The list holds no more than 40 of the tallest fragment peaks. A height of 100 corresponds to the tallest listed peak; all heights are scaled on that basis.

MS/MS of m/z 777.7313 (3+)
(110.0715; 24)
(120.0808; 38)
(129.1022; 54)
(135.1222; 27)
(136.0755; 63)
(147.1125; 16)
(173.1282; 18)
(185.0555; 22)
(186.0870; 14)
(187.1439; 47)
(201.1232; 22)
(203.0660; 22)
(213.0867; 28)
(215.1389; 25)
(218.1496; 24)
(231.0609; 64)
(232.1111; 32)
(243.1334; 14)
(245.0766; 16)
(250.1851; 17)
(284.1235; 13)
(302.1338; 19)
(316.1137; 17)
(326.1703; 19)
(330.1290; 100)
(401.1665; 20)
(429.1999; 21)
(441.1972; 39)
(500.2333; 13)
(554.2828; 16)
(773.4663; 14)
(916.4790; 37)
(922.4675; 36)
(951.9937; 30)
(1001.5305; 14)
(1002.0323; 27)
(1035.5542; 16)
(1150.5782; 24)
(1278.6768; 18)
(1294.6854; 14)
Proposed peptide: DDVVAPDLDLKDLPDLCYLAK, probability 99%
Modifications: none; Calculated monoisotopic mass: 2330.1716 Da; Precursor mass error: +0.2 ppm; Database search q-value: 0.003; Protein: Titin (Ttn, A2ASS6); Protein positions: 21764-21784
Peaks accounted for:
(110.0715; 24) [?]
(120.0808; 38) [?]
(129.1022; 54) [y1-H2O]
(135.1222; 27) [?]
(136.0755; 63) [immonium Y]
(147.1125; 16) [y1]
(173.1282; 18) [?]
(185.0555; 22) [?]
(186.0870; 14) [?]
(187.1439; 47) [?]
(201.1232; 22) [y2-NH3]
(203.0660; 22) [a2]
(213.0867; 28) [int PD]
(215.1389; 25) [?]
(218.1496; 24) [y2]
(231.0609; 64) [b2]
(232.1111; 32) [?]
(243.1334; 14) [?]
(245.0766; 16) [?]
(250.1851; 17) [?]
(284.1235; 13) [int APD]
(302.1338; 19) [a3]
(316.1137; 17) [?]
(326.1703; 19) [int PDL]
(330.1290; 100) [b3]
(401.1665; 20) [?]
(429.1999; 21) [b4]
(441.1972; 39) [int PDLD]
(500.2333; 13) [b5]
(554.2828; 16) [int PDLDL]
(773.4663; 14) [?]
(916.4790; 37) [y16++]
(922.4675; 36) [y8]
(951.9937; 30) [y17++]
(1001.5305; 14) [y18++]
(1002.0323; 27) [y18++ M+1]
(1035.5542; 16) [y9]
(1150.5782; 24) [y10]
(1278.6768; 18) [y11]
(1294.6854; 14) [?]

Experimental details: The sample material stems from Mus musculus. Recorded for this sample: treatment: pulsed SILAC heavy lysine diet. Digest: trypsin. Fragmentation was done with HCD.